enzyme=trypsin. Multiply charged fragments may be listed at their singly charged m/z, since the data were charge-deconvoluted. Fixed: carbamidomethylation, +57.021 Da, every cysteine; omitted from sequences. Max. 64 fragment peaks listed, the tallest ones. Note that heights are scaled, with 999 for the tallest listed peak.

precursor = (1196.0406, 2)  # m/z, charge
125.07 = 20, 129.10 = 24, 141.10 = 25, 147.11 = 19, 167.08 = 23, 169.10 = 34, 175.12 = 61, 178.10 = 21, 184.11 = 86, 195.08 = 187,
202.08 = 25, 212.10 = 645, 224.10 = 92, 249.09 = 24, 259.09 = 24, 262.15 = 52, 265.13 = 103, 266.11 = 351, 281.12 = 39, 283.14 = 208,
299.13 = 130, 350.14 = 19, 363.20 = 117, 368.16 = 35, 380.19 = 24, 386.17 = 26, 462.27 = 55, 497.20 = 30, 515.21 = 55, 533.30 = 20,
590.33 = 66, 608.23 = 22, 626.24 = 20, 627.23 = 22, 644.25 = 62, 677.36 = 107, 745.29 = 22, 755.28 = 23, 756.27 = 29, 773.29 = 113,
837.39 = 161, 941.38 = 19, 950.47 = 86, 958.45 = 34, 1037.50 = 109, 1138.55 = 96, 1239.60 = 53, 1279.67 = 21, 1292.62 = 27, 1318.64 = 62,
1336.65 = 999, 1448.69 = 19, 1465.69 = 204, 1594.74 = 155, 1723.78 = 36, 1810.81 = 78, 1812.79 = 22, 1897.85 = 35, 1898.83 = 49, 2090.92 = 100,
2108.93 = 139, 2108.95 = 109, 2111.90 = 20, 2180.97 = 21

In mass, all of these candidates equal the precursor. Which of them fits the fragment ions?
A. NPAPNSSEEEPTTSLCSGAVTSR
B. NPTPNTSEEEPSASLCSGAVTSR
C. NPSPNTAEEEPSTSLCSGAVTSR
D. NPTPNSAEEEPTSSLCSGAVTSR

Result: A, NPAPNSSEEEPTTSLCSGAVTSR. Number of matched b and y ions: 22 for A, 12 for B, 13 for C and 11 for D.

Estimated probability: 0.99
Fragment ions: 141.10: internal PA-CO; 169.10: internal PA; 175.12: y1; 184.11: a2; 195.08: b2-NH3; 202.08: internal NS; 212.10: b2; 259.09: internal EE; 262.15: y2; 265.13: b3-H2O; 266.11: b3-NH3; 281.12: internal PNS-H2O; 283.14: b3; 299.13: internal PNS; 363.20: y3; 380.19: b4; 386.17: internal PNSS; 462.27: y4; 515.21: internal PNSSE; 533.30: y5; 590.33: y6; 644.25: internal PNSSEE; 677.36: y7; 837.39: y8; 950.47: y9; 1037.50: y10; 1138.55: y11; 1239.60: y12; 1318.64: y13-H2O; 1336.65: y13; 1465.69: y14; 1594.74: y15; 1723.78: y16; 1810.81: y17; 1897.85: y18; 2090.92: y20-H2O; 2108.95: y20; 2111.90: b21-H2O